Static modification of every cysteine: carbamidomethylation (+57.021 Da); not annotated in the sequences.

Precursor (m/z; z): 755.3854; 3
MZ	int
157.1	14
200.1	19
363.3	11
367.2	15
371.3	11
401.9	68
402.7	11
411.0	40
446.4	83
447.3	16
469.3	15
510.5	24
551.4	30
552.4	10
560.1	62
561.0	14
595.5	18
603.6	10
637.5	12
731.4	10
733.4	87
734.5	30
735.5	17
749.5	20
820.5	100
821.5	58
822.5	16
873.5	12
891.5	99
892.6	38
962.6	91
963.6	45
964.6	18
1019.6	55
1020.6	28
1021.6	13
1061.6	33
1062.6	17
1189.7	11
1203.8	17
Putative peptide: ALPPTSPAPTAAQVAASPSADSEK
Confidence: 0.90
Alternative assignments: none
Modifications: none; Monoisotopic mass: 2263.1332 Da; Bonds covered: 7 of 23; Organism: Toxoplasma gondii; Neutral mass: 2263.134 Da; Order not shown by the fragments: A1-A12, P18-D21, S22-K24
Identified fragments:
363.3 y3 +SEK
733.4 y7
367.2 y7^2+
820.5 y8 +S
411.0 y8^2+
891.5 y9 +A
446.4 y9^2+
962.6 y10 +A
1061.6 y11 +V
1189.7 y12 +Q
595.5 y12^2+
1203.8 b13
873.5 y9-18
749.5 p-18^3+
734.5 y7 13C
821.5 y8 13C
892.6 y9 13C
963.6 y10 13C
1062.6 y11 13C

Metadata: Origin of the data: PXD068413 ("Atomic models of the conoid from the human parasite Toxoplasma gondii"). Sample origin: Toxoplasma gondii. The sample was digested using trypsin. Recorded on Orbitrap Eclipse. MS2 resolution: low (0.5 m/z tolerance).